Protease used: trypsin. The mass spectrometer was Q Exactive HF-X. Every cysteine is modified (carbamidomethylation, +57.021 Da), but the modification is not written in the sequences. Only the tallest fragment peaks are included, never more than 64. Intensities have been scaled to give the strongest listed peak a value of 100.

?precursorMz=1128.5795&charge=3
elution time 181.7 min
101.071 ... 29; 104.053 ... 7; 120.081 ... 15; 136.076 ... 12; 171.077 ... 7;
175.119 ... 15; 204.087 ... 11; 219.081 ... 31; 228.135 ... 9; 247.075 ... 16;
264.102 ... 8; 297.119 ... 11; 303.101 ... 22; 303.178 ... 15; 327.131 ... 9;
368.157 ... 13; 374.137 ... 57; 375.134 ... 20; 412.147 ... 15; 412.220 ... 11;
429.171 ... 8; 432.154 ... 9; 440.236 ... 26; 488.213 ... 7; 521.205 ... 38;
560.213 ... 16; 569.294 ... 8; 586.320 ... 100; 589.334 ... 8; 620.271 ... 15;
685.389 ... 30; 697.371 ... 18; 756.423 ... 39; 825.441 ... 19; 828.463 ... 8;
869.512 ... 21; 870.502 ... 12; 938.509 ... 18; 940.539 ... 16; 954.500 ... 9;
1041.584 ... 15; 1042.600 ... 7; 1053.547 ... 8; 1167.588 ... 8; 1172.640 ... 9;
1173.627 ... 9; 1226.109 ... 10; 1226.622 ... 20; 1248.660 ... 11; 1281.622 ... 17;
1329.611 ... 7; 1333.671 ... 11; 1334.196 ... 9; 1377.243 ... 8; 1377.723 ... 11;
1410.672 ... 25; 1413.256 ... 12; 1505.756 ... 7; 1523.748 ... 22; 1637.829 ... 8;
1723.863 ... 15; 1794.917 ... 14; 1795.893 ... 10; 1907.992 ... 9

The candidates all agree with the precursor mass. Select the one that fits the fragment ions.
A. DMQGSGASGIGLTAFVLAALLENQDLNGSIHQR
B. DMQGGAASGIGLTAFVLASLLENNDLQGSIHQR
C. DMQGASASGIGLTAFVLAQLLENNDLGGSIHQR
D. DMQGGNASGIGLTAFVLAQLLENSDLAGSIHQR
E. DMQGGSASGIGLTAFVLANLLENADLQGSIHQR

DMQGGAASGIGLTAFVLASLLENNDLQGSIHQR (B). Ion matches (b and y): 11 for A, 21 for B, 7 for C, 7 for D and 10 for E.

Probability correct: 0.90
Fragment assignments:
mz,ion
101.071,imm. Q
104.053,imm. M
120.081,imm. F
175.119,y1
219.081,a2
228.135,int. GIG
247.075,b2
303.178,y2
375.134,b3
432.154,b4
440.236,y3
560.213,b6
697.371,y6
825.441,y7
938.509,y8
954.500,y17++
1053.547,y9
1167.588,y10
1248.660,y23++
1281.622,y11
1377.243,y26++
1410.672,y12
1505.756,y13-H2O
1523.748,y13
1723.863,y15
1794.917,y16
1907.992,y17